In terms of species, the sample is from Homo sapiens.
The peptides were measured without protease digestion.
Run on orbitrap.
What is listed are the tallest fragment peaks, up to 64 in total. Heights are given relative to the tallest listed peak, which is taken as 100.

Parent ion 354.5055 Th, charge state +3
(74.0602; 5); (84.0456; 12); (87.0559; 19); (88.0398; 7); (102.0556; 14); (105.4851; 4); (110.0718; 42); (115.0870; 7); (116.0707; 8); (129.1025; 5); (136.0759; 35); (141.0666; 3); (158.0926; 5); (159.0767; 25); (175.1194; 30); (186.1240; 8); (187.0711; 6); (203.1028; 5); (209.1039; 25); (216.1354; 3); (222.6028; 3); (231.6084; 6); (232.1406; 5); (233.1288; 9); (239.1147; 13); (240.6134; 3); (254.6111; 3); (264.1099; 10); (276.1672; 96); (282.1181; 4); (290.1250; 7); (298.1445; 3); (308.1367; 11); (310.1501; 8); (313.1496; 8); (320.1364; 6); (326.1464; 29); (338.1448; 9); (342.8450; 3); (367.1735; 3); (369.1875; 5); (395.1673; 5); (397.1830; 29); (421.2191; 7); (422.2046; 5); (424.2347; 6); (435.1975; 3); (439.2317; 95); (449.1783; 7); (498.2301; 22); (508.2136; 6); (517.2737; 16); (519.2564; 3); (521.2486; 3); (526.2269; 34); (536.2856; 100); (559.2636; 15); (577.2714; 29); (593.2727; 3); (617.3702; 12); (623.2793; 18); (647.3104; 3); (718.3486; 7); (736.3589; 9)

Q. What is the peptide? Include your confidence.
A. STHAEPYTR, near certain, 99%

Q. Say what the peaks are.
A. 536.2856 [y4], 276.1672 [y2], 439.2317 [y3], 110.0718 [H immonium], 136.0759 [Y immonium], 526.2269 [b5], 175.1194 [y1], 397.1830 [b4], 326.1464 [b3], 209.1039 [int. HA], 498.2301 [a5], 623.2793 [b6], 102.0556 [E immonium], 239.1147 [int. TH], 84.0456 [E-H2O immonium], 308.1367 [b3-H2O], 736.3589 [y6], 338.1448 [int. HAE], 310.1501 [int. THA], 421.2191 [y3-H2O], 718.3486 [y6-H2O], 320.1364 [int. HAE-H2O], 508.2136 [b5-H2O], 74.0602 [T immonium], 369.1875 [a4], 422.2046 [y3-NH3], 158.0926 [y1-NH3], 519.2564 [y4-NH3], 254.6111 [b5-H2O++], 647.3104 [y5-H2O], 435.1975 [b8-H2O++]

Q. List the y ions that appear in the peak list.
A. y1, y2, y3, y4 and y6.

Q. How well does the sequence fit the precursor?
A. Taking 354.5052 as the calculated m/z, the error equals +0.8 ppm.

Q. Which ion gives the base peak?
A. The peak at m/z 536.2856 comes from y4, that is, the last 4 residues (PYTR), charge 1+.